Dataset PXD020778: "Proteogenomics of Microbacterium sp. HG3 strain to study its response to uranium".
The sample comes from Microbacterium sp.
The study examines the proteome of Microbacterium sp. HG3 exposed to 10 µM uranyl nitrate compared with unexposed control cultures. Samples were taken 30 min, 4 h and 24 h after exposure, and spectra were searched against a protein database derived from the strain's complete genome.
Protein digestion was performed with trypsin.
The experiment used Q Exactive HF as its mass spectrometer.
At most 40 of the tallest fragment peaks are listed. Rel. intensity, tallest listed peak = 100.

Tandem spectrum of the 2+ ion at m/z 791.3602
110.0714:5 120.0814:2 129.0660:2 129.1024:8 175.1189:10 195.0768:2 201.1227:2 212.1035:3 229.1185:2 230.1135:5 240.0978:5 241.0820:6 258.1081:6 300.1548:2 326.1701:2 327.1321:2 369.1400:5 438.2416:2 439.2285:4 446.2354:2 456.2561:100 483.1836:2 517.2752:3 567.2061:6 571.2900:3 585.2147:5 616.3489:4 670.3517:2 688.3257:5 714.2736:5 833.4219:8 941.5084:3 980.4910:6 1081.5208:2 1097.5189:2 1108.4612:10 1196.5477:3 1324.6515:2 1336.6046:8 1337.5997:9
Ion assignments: {"120.0814": "F immonium", "175.1189": "y1", "230.1135": "a2", "240.0978": "b2-H2O", "241.0820": "b2-NH3", "258.1081": "b2", "369.1400": "b3-NH3", "438.2416": "y4-H2O", "439.2285": "y4-NH3", "456.2561": "y4", "483.1836": "b4-H2O", "571.2900": "y5", "585.2147": "b5-NH3", "670.3517": "y6", "833.4219": "y7", "980.4910": "y8", "1081.5208": "y9", "1108.4612": "b9-H2O", "1196.5477": "y10"}
Assignment: QEQDTFYVDPPSR (99%)
PTMs: none
Elemental formula: C69H100N18O25
Precursor mass error: -3.1 ppm
Backbone bonds with an ion: 9 of 12
Protein match: Phenylalanine--tRNA ligase alpha subunit (pheS, A0A4Y4B6A5)